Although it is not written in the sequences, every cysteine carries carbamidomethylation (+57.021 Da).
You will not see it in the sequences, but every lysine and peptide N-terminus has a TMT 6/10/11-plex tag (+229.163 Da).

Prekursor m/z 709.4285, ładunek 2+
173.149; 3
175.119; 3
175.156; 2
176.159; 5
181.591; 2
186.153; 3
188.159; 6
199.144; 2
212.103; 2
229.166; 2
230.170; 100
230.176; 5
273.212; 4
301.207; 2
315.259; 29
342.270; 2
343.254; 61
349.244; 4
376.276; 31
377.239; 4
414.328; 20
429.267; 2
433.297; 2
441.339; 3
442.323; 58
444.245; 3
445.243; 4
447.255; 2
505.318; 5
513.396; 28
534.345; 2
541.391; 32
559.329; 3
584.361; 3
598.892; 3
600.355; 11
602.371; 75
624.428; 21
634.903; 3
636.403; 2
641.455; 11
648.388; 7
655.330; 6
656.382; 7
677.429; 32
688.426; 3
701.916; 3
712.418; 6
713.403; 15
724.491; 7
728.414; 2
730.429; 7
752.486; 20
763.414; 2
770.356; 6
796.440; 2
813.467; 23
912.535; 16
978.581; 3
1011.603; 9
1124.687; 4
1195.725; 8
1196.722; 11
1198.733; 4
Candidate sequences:
- LVVM(+15.99)QPEK - 99%
Mods: oxidation on M4 | Chemical formula: C58[13C]8H114N12[15N]2O17S | Monoisotopic mass: 1416.8416 Da | Error: +0.6 ppm | Intensity explained: 78% | Precursor neutral mass: 1416.842 Da | Stretches of unproven order: none
Assigned peaks: 199.144 (internal VV); 230.170 (whole tag); 315.259 (a1); 343.254 (b1); 376.276 (y1); 414.328 (a2); 442.323 (b2); 505.318 (y2); 513.396 (a3); 541.391 (b3); 584.361 (y3-H2O); 602.371 (y3); 624.428 (b4-CH4SO); 677.429 (p-CH4SO++); 688.426 (b4); 712.418 (y4-H2O); 713.403 (y4-NH3); 730.429 (y4); 752.486 (b5-CH4SO); 813.467 (y5-CH4SO); 912.535 (y6-CH4SO); 978.581 (b7-CH4SO); 1011.603 (y7-CH4SO)

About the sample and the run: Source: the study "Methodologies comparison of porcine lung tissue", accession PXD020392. Species sampled: Sus scrofa domesticus. Lung proteins extracted by boiling in SDS/NP-40 lysis buffer, BCA and in-gel quantitation, TMT 11-plex labelling, peptide fractionation, Orbitrap LC-MS with MS2, SPS-MS3 or RTS-MS3 acquisition. Conditions of this sample: material: lung tissue; tmt mix: control and hydrogen sulfide inhalation lung samples; fraction: fraction 4. Proteins were subjected to digestion with trypsin. Instrument: Orbitrap Fusion Lumos, HCD.